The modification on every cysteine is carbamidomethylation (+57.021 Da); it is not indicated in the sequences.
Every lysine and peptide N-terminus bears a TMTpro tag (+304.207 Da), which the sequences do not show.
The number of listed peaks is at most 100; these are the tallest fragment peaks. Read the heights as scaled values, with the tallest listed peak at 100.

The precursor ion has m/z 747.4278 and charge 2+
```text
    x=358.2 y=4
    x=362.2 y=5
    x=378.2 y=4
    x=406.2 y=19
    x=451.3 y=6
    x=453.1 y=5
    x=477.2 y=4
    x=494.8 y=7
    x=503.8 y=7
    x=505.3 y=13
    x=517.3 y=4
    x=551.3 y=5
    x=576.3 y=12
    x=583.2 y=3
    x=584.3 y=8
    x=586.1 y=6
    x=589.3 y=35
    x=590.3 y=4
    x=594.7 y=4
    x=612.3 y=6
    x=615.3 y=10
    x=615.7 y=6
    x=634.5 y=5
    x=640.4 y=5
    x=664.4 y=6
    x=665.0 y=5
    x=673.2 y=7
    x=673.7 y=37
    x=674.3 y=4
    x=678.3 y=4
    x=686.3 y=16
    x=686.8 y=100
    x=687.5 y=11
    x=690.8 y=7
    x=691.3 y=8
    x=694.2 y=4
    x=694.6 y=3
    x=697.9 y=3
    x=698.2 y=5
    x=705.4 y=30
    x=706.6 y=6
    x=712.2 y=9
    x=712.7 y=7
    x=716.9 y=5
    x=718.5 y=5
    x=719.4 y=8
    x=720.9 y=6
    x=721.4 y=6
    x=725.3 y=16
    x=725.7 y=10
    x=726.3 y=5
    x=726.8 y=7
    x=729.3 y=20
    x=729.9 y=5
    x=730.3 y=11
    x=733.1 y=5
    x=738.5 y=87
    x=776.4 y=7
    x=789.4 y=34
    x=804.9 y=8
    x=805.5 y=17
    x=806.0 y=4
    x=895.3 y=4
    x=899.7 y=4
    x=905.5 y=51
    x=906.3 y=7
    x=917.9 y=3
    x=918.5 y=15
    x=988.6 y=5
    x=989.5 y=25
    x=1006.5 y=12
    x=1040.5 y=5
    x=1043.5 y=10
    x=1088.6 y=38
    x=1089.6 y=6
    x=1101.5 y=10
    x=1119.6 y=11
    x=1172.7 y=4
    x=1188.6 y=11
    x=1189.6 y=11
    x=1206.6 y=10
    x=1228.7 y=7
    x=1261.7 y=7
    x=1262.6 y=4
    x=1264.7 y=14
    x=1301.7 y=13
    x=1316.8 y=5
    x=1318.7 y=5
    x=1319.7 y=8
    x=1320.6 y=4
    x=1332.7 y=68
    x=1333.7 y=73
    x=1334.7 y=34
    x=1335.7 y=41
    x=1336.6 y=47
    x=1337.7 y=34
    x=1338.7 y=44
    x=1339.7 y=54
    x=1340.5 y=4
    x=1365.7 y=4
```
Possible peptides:
1) TVAEAETLSLR, 99%
Formula: C58[13C]7H113N15[15N]2O22; Calculated monoisotopic mass: 1492.8422 Da; Error: -0.7 ppm; Intensity explained: 33%; Backbone bonds with an ion: 10 of 10; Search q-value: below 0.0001; Taxon: Streptomyces formicae; Residues whose order the peaks leave open: none
Ion assignments: 358.2 [y3-NH3] | 378.2 [a1] | 406.2 [b1] | 477.2 [a2] | 505.3 [b2] | 576.3 [b3] | 589.3 [y5] | 590.3 [y5 isotope] | 705.4 [b4] | 718.5 [y6] | 738.5 [precursor-H2O++] | 776.4 [b5] | 789.4 [y7] | 905.5 [b6] | 918.5 [y8] | 988.6 [b7-H2O] | 989.5 [y9] | 1006.5 [b7] | 1088.6 [y10] | 1089.6 [y10 isotope] | 1101.5 [b8-H2O] | 1119.6 [b8] | 1188.6 [b9-H2O] | 1206.6 [b9] | 1301.7 [b10-H2O] | 1319.7 [b10] | 1320.6 [b10 isotope]

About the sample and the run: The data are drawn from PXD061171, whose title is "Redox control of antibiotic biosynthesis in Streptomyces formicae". Taxon: Streptomyces formicae. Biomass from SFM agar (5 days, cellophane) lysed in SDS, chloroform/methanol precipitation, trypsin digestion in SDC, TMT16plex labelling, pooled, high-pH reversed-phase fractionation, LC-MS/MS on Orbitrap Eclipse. The sample: material: whole-cell biomass; medium: SFM agar; time: 5 days growth. Enzyme: trypsin. Fragmentation: CID; instrument: Orbitrap Eclipse. Fragment m/z values are accurate only to about 0.5.